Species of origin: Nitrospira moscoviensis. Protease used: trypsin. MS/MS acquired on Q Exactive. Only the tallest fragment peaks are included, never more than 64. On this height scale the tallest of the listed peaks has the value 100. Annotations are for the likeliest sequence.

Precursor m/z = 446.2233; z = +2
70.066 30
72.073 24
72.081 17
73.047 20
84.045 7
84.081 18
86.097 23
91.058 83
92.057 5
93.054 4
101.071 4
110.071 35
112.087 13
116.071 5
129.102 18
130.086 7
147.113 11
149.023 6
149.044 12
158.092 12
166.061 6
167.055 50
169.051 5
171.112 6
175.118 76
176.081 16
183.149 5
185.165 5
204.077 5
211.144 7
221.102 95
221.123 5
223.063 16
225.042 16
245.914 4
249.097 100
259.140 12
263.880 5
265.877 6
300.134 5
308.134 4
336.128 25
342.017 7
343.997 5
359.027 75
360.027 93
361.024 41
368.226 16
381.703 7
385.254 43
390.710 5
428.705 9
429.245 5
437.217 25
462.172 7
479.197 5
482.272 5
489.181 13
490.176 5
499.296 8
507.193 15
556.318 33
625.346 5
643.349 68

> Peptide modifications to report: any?
Yes, the peptide bears cyclisation to pyroglutamate on the N-terminus.

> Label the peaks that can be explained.
175.118	y1 +R
385.254	y3 +PI
499.296	y4 +N
556.318	y5 +G
643.349	y6 +S
390.710	y7^2 +H
249.097	b2 +[Gln->pyro-Glu]-QH
336.128	b3 +S
507.193	b5 +GN
158.092	y1-NH3
368.226	y3-NH3
482.272	y4-NH3
381.703	y7-H2O^2
489.181	b5-H2O
84.045	a1
221.102	a2
308.134	a3
479.197	a5
437.217	p-H2O^2
183.149	int. PI-CO
211.144	int. PI
70.066	P immonium
86.097	L/I immonium
101.071	Q immonium
110.071	H immonium
112.087	R-NH3 immonium

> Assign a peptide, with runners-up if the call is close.
[Gln->pyro-Glu]-QHSGNPIR (0.99)